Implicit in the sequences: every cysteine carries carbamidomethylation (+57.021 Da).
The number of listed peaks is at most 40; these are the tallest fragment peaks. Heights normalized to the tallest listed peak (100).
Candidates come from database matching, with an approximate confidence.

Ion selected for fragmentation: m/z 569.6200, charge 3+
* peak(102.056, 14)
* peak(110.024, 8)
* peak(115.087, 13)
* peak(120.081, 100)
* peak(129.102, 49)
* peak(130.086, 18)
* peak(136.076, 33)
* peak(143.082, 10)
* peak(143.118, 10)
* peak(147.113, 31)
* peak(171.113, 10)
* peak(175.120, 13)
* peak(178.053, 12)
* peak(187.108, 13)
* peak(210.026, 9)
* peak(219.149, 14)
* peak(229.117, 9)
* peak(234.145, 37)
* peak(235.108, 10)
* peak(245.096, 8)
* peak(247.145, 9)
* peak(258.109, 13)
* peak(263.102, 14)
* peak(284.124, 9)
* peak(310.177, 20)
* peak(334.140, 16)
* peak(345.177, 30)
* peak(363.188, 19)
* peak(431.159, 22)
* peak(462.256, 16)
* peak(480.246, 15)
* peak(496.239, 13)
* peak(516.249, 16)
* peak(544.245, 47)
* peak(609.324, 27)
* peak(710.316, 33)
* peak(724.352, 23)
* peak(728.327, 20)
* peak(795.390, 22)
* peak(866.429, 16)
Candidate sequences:
1) M(ox)PADLPSLAADFVESK - probable
Theoretical neutral mass: 1705.8233 Da | Matched intensity: 83% | Measured neutral mass: 1705.838 Da | Residues the ladder does not order: M1-P2, A3-D4, P6-S7
Fragment ions:
- immonium F, 120.081
- y1-H2O+, 129.102
- b5+, 544.245
- y2+, 234.145
- b7-H2O+, 710.316
- y1+, 147.113
- y3-H2O+, 345.177
- y5+, 609.324
- y6+, 724.352
- y7+, 795.390
- b4+, 431.159
- b7+, 728.327
- y3+, 363.188
- y1-NH3+, 130.086
- y8+, 866.429
- y4+, 462.256
- a5+, 516.249
- int(ADF), 334.140
- b5-CH4SO+, 480.246
- int(DF), 263.102
- immonium E, 102.056
- int(FV-CO), 219.149
- int(AA-CO), 115.087
- int(AAD), 258.109
- int(DF-CO), 235.108
- int(AA), 143.082
- int(DL), 229.117
- int(PAD), 284.124
- int(FV), 247.145
- b2+, 245.096

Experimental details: Sample source (organism): Homo sapiens. Which fragmentation method? HCD.